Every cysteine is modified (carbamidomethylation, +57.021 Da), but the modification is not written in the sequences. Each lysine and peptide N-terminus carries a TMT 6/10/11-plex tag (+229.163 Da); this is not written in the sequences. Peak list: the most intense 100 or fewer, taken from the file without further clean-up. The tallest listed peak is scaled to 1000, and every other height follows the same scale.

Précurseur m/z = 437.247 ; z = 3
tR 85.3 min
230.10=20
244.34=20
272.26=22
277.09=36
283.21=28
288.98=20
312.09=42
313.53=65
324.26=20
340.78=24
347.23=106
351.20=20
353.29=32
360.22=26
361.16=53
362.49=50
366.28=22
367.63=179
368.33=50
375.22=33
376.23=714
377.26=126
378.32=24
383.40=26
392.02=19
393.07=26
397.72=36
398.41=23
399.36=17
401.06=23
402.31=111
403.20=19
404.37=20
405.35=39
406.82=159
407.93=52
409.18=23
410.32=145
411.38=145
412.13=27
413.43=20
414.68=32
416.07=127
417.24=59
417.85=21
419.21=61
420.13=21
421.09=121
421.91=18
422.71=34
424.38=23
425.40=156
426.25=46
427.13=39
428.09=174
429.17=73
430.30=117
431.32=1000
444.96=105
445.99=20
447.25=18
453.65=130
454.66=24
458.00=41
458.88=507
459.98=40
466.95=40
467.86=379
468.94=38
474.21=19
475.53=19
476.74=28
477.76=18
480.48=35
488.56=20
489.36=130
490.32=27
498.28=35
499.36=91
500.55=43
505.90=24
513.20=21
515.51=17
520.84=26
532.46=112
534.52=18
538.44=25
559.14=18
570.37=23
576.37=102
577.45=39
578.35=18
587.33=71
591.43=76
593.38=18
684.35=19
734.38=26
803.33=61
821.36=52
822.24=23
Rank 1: MPEM[Oxidation]SIK - 95%
PTMs: oxidation on M4; Chemical formula: C51[13C]8H102N10[15N]2O16S2; Theoretical neutral mass: 1308.7187 Da; Intensity explained: 51%; Bonds covered: 5 of 6; Protein: Neuroblast differentiation-associated protein AHNAK (AHNAK, Q09666); Organism: Homo sapiens; Measured neutral mass: 1308.719 Da; Residues whose order the peaks leave open: P2-E3
Peak annotations:
y1	376.23
y2	489.36
y3	576.37
b1	361.16
b3	587.33
b4	734.38
b4 2+	367.63
b5	821.36
b5 2+	411.38
b6 2+	467.86
b5-H2O 2+	402.31
b6-H2O 2+	458.88
a2	430.30
precursor-H2O 3+	431.32
y1 isotope	377.26
y2 isotope	490.32
y3 isotope	577.45
b5 isotope	822.24

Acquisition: Derived from Homo sapiens. Proteolytic enzyme: trypsin. Note that the data were acquired on Orbitrap Fusion with CID fragmentation. Expect fragment mass errors of up to 0.5 m/z.